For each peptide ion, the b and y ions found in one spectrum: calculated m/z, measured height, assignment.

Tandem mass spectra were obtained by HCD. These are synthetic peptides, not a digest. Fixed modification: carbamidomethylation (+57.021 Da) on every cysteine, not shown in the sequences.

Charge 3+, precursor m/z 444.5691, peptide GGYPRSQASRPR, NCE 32
115.050	16	b2
175.119	21	y1
258.156	11	y4^2+
272.172	32	y2
278.114	11	b3
401.220	47	y7^2+
527.797	100	y9^2+
530.768	16	b10^2+
531.267	16	b5
579.294	16	b11^2+
586.342	5	y5
609.329	16	y10^2+
801.433	5	y7

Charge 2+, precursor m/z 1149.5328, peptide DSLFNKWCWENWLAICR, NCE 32
175.119	16	y1
203.066	8	b2
316.150	33	b3
335.150	36	y2
448.234	27	y3
463.219	15	b4
519.271	47	y4
531.263	1	y8^2+
577.262	7	b5
632.355	26	y5
705.357	6	b6
818.434	20	y6
861.406	18	y12^2+
891.436	25	b7
918.427	10	y13^2+
932.477	39	y7
982.462	1	b15^2+
991.961	9	y14^2+
1048.503	3	y15^2+
1051.467	10	b8
1061.520	32	y8
1092.019	7	y16^2+
1237.546	1	b9
1247.599	50	y9
1366.589	1	b10
1407.630	100	y10
1480.631	1	b11
1593.709	91	y11
1721.804	12	y12
1835.847	11	y13
1982.915	2	y14

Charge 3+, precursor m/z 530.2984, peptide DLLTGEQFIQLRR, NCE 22
229.118	28	b2
342.202	8	b3
443.250	4	b4
545.312	2	y8^2+
573.823	31	y9^2+
624.346	84	y10^2+
680.888	100	y11^2+

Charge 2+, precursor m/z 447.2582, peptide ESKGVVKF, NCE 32
166.086	100	y1
294.181	44	y2
339.221	8	y6^2+
364.719	18	b7^2+
382.737	11	y7^2+
393.250	14	y3
402.198	7	b4
501.267	17	b5
549.340	21	y5
677.434	8	y6
728.430	8	b7

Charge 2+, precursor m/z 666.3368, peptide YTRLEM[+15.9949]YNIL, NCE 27
132.102	9	y1
245.186	18	y2
265.118	4	b2
405.694	10	b6^2+
421.219	7	b3
487.226	10	b7^2+
534.303	4	b4
544.247	81	b8^2+
600.790	46	b9^2+
663.346	14	b5
810.381	33	b6
973.445	21	b7
1067.555	2	y8
1087.488	100	b8
1200.572	16	b9

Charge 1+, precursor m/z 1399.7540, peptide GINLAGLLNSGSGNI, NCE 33
171.113	19	b2
246.145	11	y2
285.156	100	b3
303.166	6	y3
390.198	5	y4
398.240	54	b4
447.220	12	y5
469.277	65	b5
526.298	73	b6
534.252	29	y6
639.382	85	b7
648.295	21	y7
752.466	18	b8
761.379	14	y8
874.463	3	y9
931.484	3	y10
953.541	5	b10

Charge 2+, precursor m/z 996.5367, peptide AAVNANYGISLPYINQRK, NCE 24
242.150	2	b3
303.214	4	y2
356.193	5	b4
427.230	10	b5
431.272	5	y3
541.273	9	b6
545.315	21	y4
658.399	8	y5
704.336	18	b7
726.404	2	y12^2+
761.358	5	b8
783.425	9	y13^2+
818.944	14	y14^2+
821.463	4	y6
874.442	17	b9
875.965	33	y15^2+
918.516	100	y7
923.484	4	b17^2+
925.500	22	y16^2+
961.018	4	y17^2+
961.474	8	b10
1031.600	19	y8
1074.558	8	b11
1118.632	51	y9
1231.716	8	y10
1288.737	44	y11
1447.758	3	b14
1451.801	18	y12
1565.844	14	y13
1636.881	4	y14
1750.923	2	y15

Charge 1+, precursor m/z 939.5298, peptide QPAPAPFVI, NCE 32
226.119	19	b2
231.170	24	y2
297.156	30	b3
465.246	12	b5
475.292	100	y4
546.329	11	y5
643.381	38	y6
714.419	10	y7
808.435	16	b8

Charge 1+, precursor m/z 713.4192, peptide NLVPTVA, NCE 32
189.123	15	y2
228.134	41	b2
290.171	8	y3
327.203	42	b3
387.224	100	y4
486.292	5	y5
525.303	2	b5

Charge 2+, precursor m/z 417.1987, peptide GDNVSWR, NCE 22
173.056	14	b2
175.119	8	y1
287.099	20	b3
331.174	7	y5^2+
361.198	19	y2
386.167	8	b4
448.230	100	y3
547.299	23	y4
661.342	23	y5

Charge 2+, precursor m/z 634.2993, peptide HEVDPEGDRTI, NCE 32
267.109	48	b2
366.177	10	b3
389.251	7	y3
394.201	2	y7^2+
481.204	30	b4
518.228	3	b9^2+
561.299	8	y5
568.752	1	b10^2+
578.257	2	b5
690.342	2	y6
707.299	2	b6
787.394	100	y7
902.421	15	y8
1001.490	34	y9
1130.532	21	y10

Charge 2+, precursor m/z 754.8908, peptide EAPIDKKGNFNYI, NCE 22
201.087	4	b2
295.165	3	y2
298.140	2	b3
409.208	1	y3
411.224	1	b4
526.251	4	b5
549.783	1	y9^2+
607.812	7	b11^2+
654.851	100	y11^2+
689.344	13	b12^2+
690.370	17	y12^2+
782.441	2	b7
855.436	3	y7
983.531	8	y8
1098.558	5	y9
1100.573	2	b10
1211.642	2	y10
1214.616	2	b11
1308.695	3	y11